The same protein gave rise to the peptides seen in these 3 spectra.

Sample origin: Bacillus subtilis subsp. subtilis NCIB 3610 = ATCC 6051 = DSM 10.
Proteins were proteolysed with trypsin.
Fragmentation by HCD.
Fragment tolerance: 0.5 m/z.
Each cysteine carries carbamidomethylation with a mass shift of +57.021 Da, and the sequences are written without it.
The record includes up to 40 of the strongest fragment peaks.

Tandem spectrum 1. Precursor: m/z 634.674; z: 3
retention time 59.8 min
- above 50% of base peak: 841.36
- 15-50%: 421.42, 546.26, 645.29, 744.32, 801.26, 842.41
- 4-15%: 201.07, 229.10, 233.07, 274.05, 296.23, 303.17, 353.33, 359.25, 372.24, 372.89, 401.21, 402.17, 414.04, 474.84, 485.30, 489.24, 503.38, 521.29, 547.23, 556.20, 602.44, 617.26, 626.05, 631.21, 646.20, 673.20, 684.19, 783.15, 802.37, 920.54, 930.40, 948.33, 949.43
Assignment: VTAGAMAAAGFIPVVGWAGR
Match probability: 99%
Peak identities: 201.07 = b2 | 303.17 = y3 | 401.21 = b10 2+ | 421.42 = y8 2+ | 474.84 = b11 2+ | 489.24 = y4 | 546.26 = y5 | 547.23 = y5 M+1 | 645.29 = y6 | 646.20 = y6 M+1 | 673.20 = b8 | 744.32 = y7 or b9 | 801.26 = b10 | 802.37 = b10 M+1 | 841.36 = y8 | 842.41 = y8 M+1 | 930.40 = b11-H2O | 948.33 = b11 | 949.43 = b11 M+1

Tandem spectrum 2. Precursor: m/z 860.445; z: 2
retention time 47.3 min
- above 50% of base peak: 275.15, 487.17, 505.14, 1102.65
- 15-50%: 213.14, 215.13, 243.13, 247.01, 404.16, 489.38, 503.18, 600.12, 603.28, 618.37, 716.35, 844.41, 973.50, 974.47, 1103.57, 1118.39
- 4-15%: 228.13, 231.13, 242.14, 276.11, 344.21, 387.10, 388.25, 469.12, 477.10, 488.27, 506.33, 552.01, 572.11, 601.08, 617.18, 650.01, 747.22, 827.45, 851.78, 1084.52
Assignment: (-17.03)-QYETLEEQLNTLKK
Match probability: 99%
Peak identities: 247.01 = a2 | 275.15 = y2 or b2 | 387.10 = b3-NH3 | 388.25 = y3 | 404.16 = b3 | 477.10 = a4 | 487.17 = b4-H2O or y8 2+ | 489.38 = y4 | 505.14 = b4 | 506.33 = b4 M+1 | 552.01 = y9 2+ | 600.12 = b5-H2O | 603.28 = y5 | 618.37 = b5 | 650.01 = y11-H2O 2+ | 716.35 = y6 | 747.22 = b6 | 827.45 = y7-NH3 | 844.41 = y7 | 973.50 = y8 | 974.47 = y8 M+1 | 1084.52 = y9-H2O | 1102.65 = y9 | 1103.57 = y9 M+1

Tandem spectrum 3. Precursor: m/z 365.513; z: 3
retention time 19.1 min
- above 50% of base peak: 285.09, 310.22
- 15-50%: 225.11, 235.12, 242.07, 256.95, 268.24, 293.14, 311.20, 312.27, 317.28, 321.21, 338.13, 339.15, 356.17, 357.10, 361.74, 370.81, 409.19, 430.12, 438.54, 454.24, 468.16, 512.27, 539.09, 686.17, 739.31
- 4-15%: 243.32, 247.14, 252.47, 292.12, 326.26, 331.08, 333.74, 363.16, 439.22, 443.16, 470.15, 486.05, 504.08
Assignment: AFHSNEVYK
Match probability: 99%
Peak identities: 292.12 = y2-H2O | 293.14 = y2-NH3 or y7 3+ | 310.22 = y2 | 338.13 = b3-H2O | 356.17 = b3 | 409.19 = y3 | 443.16 = b4 | 512.27 = y8 2+ | 686.17 = b6 | 739.31 = y6

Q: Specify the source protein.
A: Toxin YwqJ (ywqJ, P96722).

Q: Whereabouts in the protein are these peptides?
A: QYETLEEQLNTLKK (20-33), AFHSNEVYK (208-216), VTAGAMAAAGFIPVVGWAGR (295-314).

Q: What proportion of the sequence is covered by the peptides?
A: 7% of the sequence (43 out of 602 residues).